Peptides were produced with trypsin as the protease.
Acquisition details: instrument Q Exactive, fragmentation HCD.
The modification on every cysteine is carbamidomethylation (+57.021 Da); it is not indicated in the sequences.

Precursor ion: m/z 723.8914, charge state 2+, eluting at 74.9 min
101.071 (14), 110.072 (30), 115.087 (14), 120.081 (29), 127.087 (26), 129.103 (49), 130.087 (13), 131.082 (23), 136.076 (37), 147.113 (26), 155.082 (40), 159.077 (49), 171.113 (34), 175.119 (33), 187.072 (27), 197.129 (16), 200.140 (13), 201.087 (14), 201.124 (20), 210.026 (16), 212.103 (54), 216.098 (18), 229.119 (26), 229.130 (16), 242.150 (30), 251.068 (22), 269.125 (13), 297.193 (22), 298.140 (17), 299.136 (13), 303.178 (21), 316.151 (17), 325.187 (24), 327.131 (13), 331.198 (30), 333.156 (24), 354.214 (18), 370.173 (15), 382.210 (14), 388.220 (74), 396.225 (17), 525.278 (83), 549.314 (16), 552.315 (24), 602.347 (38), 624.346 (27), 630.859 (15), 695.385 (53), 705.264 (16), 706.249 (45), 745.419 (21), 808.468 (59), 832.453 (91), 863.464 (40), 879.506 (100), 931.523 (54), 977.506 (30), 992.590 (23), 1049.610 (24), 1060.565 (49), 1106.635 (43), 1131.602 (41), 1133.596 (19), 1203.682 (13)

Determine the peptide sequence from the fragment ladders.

Precursor at m/z 723.8914 and 2+, hence neutral mass 1445.768 Da.

Reading from the C-terminal end, the y series starts at water plus a proton (19.018):
y1 147.113: +128.095 = K
y3 331.198: +184.085 = a gap that fits P + S (order open)
y4 388.220: +57.022 = G
y5 525.278: +137.058 = H
y6 624.346: +99.068 = V
y7 695.385: +71.039 = A
y8 808.468: +113.083 = L/I
y9 879.506: +71.038 = A
y10 992.590: +113.084 = L/I
y11 1049.610: +57.020 = G
y12 1106.635: +57.025 = G
y13 1203.682: +97.047 = P
Last y -> MH+ (whole peptide): 243.09 = a gap that fits D + Q, or E + N, or G + W (order open)

Reading, N- to C-terminus: {243.09}PGGLALAVHG{184.085}K (unresolved stretches are given as masses). I and L are not distinguished.

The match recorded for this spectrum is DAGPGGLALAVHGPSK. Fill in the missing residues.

Gap 243.09 -> DAG (243.086)
Gap 184.085 -> PS (184.085)
Its calculated mass is 1445.763 Da, and the precursor gives 1445.768.

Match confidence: firm, 99%
Ions assigned: 110.07 [imm. H], 129.10 [y(1)-H2O], 130.09 [y(1)-NH3], 147.11 [y(1)], 159.08 [a(2)], 187.07 [b(2)], 212.10 [int GPG], 216.10 [a(3)], 242.15 [int GLA], 269.13 [int GPGG], 325.19 [int PGGL], 331.20 [y(3)], 388.22 [y(4)], 396.23 [y(8)-NH3²⁺], 525.28 [y(5)], 602.35 [y(13)²⁺], 624.35 [y(6)], 630.86 [y(14)²⁺], 695.39 [y(7)], 808.47 [y(8)], 879.51 [y(9)], 992.59 [y(10)], 1049.61 [y(11)], 1106.64 [y(12)], 1203.68 [y(13)]